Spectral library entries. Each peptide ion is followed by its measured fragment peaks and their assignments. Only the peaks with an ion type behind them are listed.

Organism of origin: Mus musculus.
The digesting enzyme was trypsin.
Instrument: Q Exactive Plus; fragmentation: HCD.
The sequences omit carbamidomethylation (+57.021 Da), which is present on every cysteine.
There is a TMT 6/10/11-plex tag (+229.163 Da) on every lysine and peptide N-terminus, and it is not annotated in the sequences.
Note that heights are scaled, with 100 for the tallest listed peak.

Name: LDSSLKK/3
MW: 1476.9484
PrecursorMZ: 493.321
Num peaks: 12
230.169 100 cleaved tag
315.258 7 a1
343.252 10 b1
376.274 41 y1
423.812 2 y3²⁺
458.278 23 b2
467.326 4 y4²⁺
510.842 32 y5²⁺
545.311 3 b3
551.845 4 b6²⁺
568.356 11 y6²⁺
632.340 5 b4
Certainty: 0.99

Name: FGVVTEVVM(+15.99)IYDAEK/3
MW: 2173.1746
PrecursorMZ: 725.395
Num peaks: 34
102.055 23 immonium E
120.081 17 immonium F
136.075 52 immonium Y
183.112 11 internal-VT-H2O
187.071 5 internal-DA
201.123 11 internal-VT
213.086 10 internal-TE-H2O
230.169 70 cleaved tag
231.097 11 internal-TE
233.131 25 internal-M(+15.99)I-CO
247.110 21 internal-VM(+15.99)
261.126 6 internal-M(+15.99)I
279.097 7 internal-YD
346.178 7 internal-VVM(+15.99)
376.274 70 y1
377.238 8 b1
434.259 11 b2
505.315 35 y2
533.327 39 b3
576.354 64 y3
632.395 40 b4
691.380 49 y4
715.431 19 b5-H2O
733.442 19 b5
834.491 10 a6
844.473 11 b6-H2O
854.442 42 y5
862.484 100 b6
933.558 5 a7
961.552 48 b7
967.529 14 y6
1050.562 8 y7-CH4SO
1060.621 17 b8
1207.660 6 b9
Certainty: 0.99

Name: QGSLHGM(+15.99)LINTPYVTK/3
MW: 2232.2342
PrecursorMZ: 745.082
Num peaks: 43
110.071 39 immonium H
136.075 7 immonium Y
195.087 3 internal-HG
205.063 9 internal-GM(+15.99)
216.097 3 internal-NT
228.133 2 internal-IN
230.169 29 cleaved tag
233.128 16 internal-PY-CO
261.122 16 internal-PY
318.147 6 internal-GM(+15.99)L
330.232 3 a1
358.227 5 b1
360.190 4 internal-PYV
376.274 26 y1
376.715 39 b5²⁺
405.225 98 b6²⁺
415.249 2 b2
418.756 3 y5²⁺
469.739 4 b7-H2O²⁺
474.286 4 a3
477.322 52 y2
478.743 100 b7²⁺
502.280 21 b3
535.285 30 b8²⁺
576.390 30 y3
587.369 11 a4
591.827 6 b9²⁺
597.355 3 b4-H2O
615.364 38 b4
648.847 6 b10²⁺
690.366 3 b11-H2O²⁺
724.428 7 a5
739.453 13 y4
752.422 16 b5
809.444 7 b6
836.504 56 y5
892.481 4 b7-CH4SO
937.552 7 y6
956.477 2 b7
1033.582 3 y7-H2O
1034.573 5 y7-NH3
1051.593 11 y7
1164.680 2 y8
Certainty: 0.99

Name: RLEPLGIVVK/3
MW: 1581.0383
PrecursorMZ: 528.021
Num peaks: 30
171.149 10 internal-VV-CO
193.639 8 b1²⁺
199.144 4 internal-VV
230.170 44 cleaved tag
268.165 5 internal-PLG
270.181 5 internal-GIV
314.702 48 b3²⁺
344.250 4 y4²⁺
354.715 5 b4-NH3²⁺
363.228 24 b4²⁺
376.275 93 y1
386.273 6 b1
419.771 15 b5²⁺
448.281 53 b6²⁺
475.344 100 y2
482.328 8 b2-NH3
504.824 31 b7²⁺
554.357 17 b8²⁺
574.412 67 y3
611.371 27 b3-NH3
628.398 10 b3
687.493 5 y4
744.518 19 y5
810.540 8 a5
838.532 5 b5
878.529 15 b6-NH3
895.555 35 b6
954.656 7 y7
980.644 16 a7
1008.637 11 b7
Certainty: 0.99

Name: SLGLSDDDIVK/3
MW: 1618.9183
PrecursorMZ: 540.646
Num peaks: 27
175.071 5 internal-SD-CO
183.112 2 internal-LS-H2O
185.055 5 internal-SD-H2O
201.123 9 internal-LS
203.066 16 internal-SD
229.118 2 internal-DI
230.170 59 cleaved tag
231.061 10 internal-DD
289.206 3 a1
317.201 13 b1
318.093 8 internal-SDD
346.087 5 internal-DDD
376.275 96 y1
402.291 4 a2
430.285 14 b2
433.119 5 internal-SDDD
475.343 100 y2
487.307 46 b3
572.396 12 a4
588.427 8 y3
600.391 30 b4
687.423 9 b5
703.454 3 y4
802.449 7 b6
917.474 7 b7
1014.488 4 b8-H2O
1032.502 38 b8
Certainty: 0.99